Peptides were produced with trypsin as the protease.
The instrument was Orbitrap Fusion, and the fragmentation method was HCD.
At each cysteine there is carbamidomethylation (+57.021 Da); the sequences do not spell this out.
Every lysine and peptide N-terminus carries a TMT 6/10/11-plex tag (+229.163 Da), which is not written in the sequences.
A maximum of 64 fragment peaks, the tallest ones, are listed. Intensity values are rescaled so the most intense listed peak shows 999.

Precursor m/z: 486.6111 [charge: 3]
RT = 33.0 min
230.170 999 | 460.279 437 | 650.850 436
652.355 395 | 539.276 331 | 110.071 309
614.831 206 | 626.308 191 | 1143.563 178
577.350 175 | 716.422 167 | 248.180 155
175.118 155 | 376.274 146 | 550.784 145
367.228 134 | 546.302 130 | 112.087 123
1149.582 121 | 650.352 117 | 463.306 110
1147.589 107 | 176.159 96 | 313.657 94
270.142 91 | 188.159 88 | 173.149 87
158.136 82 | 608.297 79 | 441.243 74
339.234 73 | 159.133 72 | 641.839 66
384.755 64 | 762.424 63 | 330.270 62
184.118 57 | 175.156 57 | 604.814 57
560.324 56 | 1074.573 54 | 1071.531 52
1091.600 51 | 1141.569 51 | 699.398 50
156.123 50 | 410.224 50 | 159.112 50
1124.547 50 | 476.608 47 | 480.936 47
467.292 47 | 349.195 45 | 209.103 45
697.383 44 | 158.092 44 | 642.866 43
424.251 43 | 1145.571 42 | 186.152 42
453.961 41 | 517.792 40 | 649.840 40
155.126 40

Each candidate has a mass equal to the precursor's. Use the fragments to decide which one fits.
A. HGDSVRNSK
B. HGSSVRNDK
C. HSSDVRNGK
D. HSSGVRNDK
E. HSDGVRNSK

Candidate A. b and y ions with a match: 15 for A, 9 for B, 5 for C, 7 for D and 10 for E.

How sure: 0.99
Fragment ions: imm(H) at 110.071; imm(R-NH3) at 112.087; b1^2+ at 184.118; whole tag at 230.170; b3^2+ at 270.142; b4^2+ at 313.657; a1 at 339.234; b1 at 367.228; y1 at 376.274; b2 at 424.251; b6^2+ at 441.243; y6^2+ at 460.279; y2 at 463.306; precursor-NH3^3+ at 480.936; y7^2+ at 517.792; b3 at 539.276; y8^2+ at 546.302; y3-NH3 at 560.324; y3 at 577.350; b4-H2O at 608.297; b4 at 626.308; y4-NH3 at 716.422; y8-NH3 at 1074.573; y8 at 1091.600